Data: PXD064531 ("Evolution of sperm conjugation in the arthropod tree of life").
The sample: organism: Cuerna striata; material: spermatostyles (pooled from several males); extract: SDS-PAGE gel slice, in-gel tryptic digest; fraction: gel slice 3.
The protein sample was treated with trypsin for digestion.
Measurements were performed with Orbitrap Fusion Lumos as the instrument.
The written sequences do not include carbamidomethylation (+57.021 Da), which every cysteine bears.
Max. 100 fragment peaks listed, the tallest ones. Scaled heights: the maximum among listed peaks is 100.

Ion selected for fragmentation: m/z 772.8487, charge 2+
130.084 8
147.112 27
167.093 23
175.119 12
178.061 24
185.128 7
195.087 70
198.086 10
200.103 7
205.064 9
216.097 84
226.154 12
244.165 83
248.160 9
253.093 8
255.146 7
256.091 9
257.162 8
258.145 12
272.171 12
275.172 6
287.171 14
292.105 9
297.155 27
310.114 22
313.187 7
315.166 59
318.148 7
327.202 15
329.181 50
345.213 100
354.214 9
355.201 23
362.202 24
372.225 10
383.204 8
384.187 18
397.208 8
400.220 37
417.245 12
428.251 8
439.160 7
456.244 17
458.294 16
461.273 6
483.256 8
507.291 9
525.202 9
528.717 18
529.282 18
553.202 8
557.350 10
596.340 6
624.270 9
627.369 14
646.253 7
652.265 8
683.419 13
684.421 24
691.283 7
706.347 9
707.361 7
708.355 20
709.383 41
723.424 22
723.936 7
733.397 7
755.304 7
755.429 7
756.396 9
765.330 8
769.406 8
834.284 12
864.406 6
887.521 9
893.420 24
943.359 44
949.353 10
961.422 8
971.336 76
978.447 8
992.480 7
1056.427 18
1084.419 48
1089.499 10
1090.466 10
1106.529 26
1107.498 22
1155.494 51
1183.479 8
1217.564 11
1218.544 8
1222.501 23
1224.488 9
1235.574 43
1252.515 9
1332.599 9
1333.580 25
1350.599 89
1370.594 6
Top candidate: not identified
Measured neutral mass: 1543.683 Da